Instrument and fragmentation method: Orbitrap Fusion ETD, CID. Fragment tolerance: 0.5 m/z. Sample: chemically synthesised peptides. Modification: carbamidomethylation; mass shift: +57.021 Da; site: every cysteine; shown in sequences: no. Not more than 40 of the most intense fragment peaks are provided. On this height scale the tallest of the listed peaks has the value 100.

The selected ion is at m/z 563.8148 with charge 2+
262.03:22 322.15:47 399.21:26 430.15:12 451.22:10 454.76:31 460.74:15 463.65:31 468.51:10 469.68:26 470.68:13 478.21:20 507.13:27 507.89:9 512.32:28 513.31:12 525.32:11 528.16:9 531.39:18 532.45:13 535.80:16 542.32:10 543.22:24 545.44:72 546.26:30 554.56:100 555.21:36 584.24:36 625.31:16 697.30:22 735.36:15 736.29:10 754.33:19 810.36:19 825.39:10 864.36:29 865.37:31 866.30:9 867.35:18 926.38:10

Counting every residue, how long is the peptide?
It contains 10 residues.

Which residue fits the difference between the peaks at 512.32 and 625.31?
The spacing of 112.99 matches leucine or isoleucine (L/I), whose residue mass is 113.08.

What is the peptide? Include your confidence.
ISTAEILHSR [99%]

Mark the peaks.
{"y2+": 262.03, "y3+": 399.21, "y4+": 512.32, "y5+": 625.31, "y6+": 754.33, "y7+": 825.39, "y8+": 926.38, "y8++": 463.65, "y9++": 507.13, "b8+": 865.37, "parent-H2O++": 554.56, "y4+ 13C": 513.31, "b8+ 13C": 866.30}

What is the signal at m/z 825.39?
That peak, m/z 825.39, is y7+: the last 7 residues (AEILHSR), charge 1+.

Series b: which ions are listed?
b8.

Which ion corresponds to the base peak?
You are looking at parent-H2O++ at m/z 554.56, which corresponds to the whole peptide after loss of water.